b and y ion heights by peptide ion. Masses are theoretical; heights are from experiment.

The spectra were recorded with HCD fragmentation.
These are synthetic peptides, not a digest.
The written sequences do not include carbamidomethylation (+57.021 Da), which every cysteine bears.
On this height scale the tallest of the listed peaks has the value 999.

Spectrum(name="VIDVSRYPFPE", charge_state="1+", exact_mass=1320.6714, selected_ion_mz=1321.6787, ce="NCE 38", masses=np.array([1174.6255, 1109.5262, 1077.5728, 994.4993, 895.4308, 833.4516, 808.3988, 670.3882, 652.2977, 514.2871, 489.2344, 427.2551, 392.1816, 328.1867, 245.1132, 213.1598]), heights=np.array([20, 20, 20, 430, 50, 60, 50, 480, 50, 50, 140, 150, 110, 979, 999, 220]), assignment=["b10", "y9", "b9", "y8", "y7", "b7", "y6", "b6", "y5", "b5", "y4", "b4", "y3", "b3", "y2", "b2"])

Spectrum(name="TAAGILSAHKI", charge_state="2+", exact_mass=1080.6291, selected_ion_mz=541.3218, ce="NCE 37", masses=np.array([980.5887, 909.5516, 838.5145, 781.4930, 668.4090, 555.3250, 468.2929, 455.2794, 419.7609, 414.2347, 397.2558, 334.7081, 301.1506, 260.1969, 244.1292, 173.0921, 132.1019]), heights=np.array([30, 350, 260, 90, 509, 350, 130, 60, 50, 60, 400, 30, 240, 200, 160, 999, 20]), assignment=["y10", "y9", "y8", "y7", "y6", "y5", "y4", "y9++", "y8++", "b5", "y3", "y6++", "b4", "y2", "b3", "b2", "y1"])

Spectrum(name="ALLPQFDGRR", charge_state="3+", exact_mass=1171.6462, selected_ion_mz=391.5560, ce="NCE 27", masses=np.array([551.3118, 494.7698, 438.2278, 389.7014, 388.2415, 325.6721, 298.2125, 194.6244, 185.1284, 175.1190]), heights=np.array([50, 450, 999, 50, 50, 20, 10, 50, 190, 50]), assignment=["y9++", "y8++", "y7++", "y6++", "y3", "y5++", "b3", "y3++", "b2", "y1"])

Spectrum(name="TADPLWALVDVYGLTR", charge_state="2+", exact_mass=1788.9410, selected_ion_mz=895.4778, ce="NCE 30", masses=np.array([1617.8635, 1502.8365, 1405.7838, 1292.6997, 1106.6205, 1035.5834, 922.4993, 868.4564, 823.4308, 755.3723, 751.9219, 708.4039, 684.3351, 609.3355, 498.2558, 446.2722, 389.2507, 385.1718, 288.1190, 276.1666, 175.1190, 173.0921]), heights=np.array([20, 100, 80, 569, 999, 589, 509, 40, 420, 120, 40, 390, 150, 170, 180, 130, 20, 150, 190, 50, 60, 80]), assignment=["y14", "y13", "y12", "y11", "y10", "y9", "y8", "b8", "y7", "b7", "y13++", "y6", "b6", "y5", "b5", "y4", "y3", "b4", "b3", "y2", "y1", "b2"])

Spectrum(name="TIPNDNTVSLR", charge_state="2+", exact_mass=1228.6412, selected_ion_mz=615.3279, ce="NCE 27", masses=np.array([1015.5167, 918.4639, 804.4210, 689.3940, 575.3511, 508.2620, 474.3035, 375.2350, 215.1390]), heights=np.array([280, 70, 60, 20, 10, 999, 20, 30, 60]), assignment=["y9", "y8", "y7", "y6", "y5", "y9++", "y4", "y3", "b2"])

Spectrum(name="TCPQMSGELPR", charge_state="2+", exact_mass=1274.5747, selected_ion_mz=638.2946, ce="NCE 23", masses=np.array([1014.5037, 1004.4176, 917.4509, 789.3923, 658.3519, 618.2374, 587.7708, 571.3198, 507.7555, 487.1969, 385.2558, 272.1717, 262.0856]), heights=np.array([759, 10, 20, 70, 80, 20, 50, 30, 999, 20, 20, 40, 420]), assignment=["y9", "b9", "y8", "y7", "y6", "b5", "y10++", "y5", "y9++", "b4", "y3", "y2", "b2"])